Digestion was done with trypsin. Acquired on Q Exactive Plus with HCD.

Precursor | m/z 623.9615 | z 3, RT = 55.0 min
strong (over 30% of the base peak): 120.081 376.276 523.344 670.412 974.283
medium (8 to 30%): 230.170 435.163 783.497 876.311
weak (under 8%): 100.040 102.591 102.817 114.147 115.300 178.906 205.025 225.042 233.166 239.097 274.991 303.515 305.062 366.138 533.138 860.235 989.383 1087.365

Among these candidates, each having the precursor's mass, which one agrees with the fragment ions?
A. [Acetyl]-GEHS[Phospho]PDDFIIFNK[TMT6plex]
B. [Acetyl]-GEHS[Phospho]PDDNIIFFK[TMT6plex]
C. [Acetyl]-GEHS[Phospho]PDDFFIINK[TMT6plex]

Candidate B. Matched b and y ions per candidate: 5 for A, 10 for B and 5 for C.

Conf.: 99%
Marked peaks: 376.276 y(1) +K[TMT6plex] | 523.344 y(2) +F | 670.412 y(3) +F | 783.497 y(4) +I | 100.040 b(1) +[Acetyl]-G | 366.138 b(3) +EH | 533.138 b(4) +S[Phospho] | 860.235 b(7) +PDD | 974.283 b(8) +N | 1087.365 b(9) +I | 435.163 b(4)-98 | 876.311 b(8)-98 | 989.383 b(9)-98 | 305.062 int HS[Phospho] | 120.081 imm. F | 230.170 intact tag